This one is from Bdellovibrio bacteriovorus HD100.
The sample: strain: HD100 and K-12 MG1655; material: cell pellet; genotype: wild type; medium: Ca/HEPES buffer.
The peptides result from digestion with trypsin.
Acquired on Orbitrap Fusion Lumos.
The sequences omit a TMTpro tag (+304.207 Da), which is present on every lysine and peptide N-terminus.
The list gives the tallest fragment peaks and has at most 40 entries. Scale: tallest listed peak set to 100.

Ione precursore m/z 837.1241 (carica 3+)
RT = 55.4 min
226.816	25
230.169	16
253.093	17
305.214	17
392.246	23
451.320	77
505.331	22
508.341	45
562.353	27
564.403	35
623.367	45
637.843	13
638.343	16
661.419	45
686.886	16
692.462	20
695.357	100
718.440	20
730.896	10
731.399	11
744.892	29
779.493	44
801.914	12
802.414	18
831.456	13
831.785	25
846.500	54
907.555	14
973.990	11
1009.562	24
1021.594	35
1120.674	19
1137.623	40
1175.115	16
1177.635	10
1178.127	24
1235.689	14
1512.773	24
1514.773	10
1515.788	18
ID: SIGVGQYQHDVNQSQLK
Confidence in the match: 99%
Could also be: none close
Modifications: only the fixed ones; Calculated monoisotopic mass: 2508.3582 Da; Error: -3.1 ppm; Intensity explained: 73%; Bond coverage: 16 of 16; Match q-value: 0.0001; Source protein: S1 motif domain-containing protein (Bd0954, Q6MPA5); Position in protein: 464-480; Taxon: Bdellovibrio bacteriovorus; Observed mass: 2508.350 Da
Interpreted peaks: 253.09 (int. HD), 305.21 (cleaved tag), 392.25 (b(1)), 451.32 (y(1)), 505.33 (b(2)), 562.35 (b(3)), 564.40 (y(2)), 637.84 (b(9)++), 638.34 (b(9)++ isotope), 661.42 (b(4)), 692.46 (y(3)), 695.36 (b(10)++), 718.44 (b(5)), 744.89 (b(11)++), 779.49 (y(4)), 801.91 (b(12)++), 802.41 (b(12)++ isotope), 831.46 (p-NH3+++), 831.79 (p-NH3+++ isotope), 846.50 (b(6)), 907.56 (y(5)), 1009.56 (b(7)), 1021.59 (y(6)), 1120.67 (y(7)), 1137.62 (b(8)), 1235.69 (y(8))